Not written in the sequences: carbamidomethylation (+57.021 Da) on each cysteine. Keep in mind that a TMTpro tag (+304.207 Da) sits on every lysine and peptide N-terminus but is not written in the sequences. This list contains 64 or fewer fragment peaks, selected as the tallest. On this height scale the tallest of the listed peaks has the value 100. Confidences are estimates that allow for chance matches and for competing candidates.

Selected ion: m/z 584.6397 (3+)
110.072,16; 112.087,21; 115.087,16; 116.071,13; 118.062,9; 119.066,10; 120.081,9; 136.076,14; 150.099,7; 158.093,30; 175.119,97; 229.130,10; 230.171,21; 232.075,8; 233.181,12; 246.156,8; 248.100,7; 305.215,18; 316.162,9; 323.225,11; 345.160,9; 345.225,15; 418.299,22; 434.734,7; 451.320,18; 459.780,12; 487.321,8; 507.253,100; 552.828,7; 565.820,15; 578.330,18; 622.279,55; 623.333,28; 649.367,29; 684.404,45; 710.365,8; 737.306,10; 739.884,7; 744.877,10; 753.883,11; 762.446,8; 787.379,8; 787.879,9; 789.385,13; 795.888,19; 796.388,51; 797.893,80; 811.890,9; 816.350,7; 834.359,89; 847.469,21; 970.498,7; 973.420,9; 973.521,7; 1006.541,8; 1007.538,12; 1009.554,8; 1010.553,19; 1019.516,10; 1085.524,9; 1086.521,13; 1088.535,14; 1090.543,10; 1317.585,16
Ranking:
* LCALRPDDSSSAR | 99%
Chemical formula: C65[13C]7H123N21[15N]2O25S; Monoisotopic mass: 1750.8957 Da; Precursor error: +0.9 ppm; Explained intensity: 54%; Cleavages seen: 11 of 12; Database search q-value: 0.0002; Source protein: HEAT repeat-containing protein 6 (HEATR6, Q6AI08); Protein positions: 37-49; Observed mass: 1750.897 Da; Order not shown by the fragments: none
Ion assignments: imm(R-NH3) = 112.09, y1-NH3 = 158.09, y1 = 175.12, y2-NH3 = 229.13, internal CA = 232.08, y2 = 246.16, whole tag = 305.22, y3-NH3 = 316.16, internal CAL = 345.16, b1 = 418.30, b5^2 = 459.78, y5 = 507.25, b7^2 = 565.82, b2 = 578.33, y6 = 622.28, b8^2 = 623.33, b3 = 649.37, b10^2 = 710.37, y7 = 737.31, b11-H2O^2 = 744.88, b11^2 = 753.88, b4 = 762.45, y8-H2O = 816.35, y8 = 834.36, y10-H2O = 1085.52, y10-NH3 = 1086.52, y12-NH3 = 1317.59

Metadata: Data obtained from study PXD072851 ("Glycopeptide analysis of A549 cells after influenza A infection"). Sample details: organism: Homo sapiens; influenza A virus; strain: A549; material: cells; fraction: F14. Peptides were produced with trypsin as the protease. How were the ions fragmented? By HCD.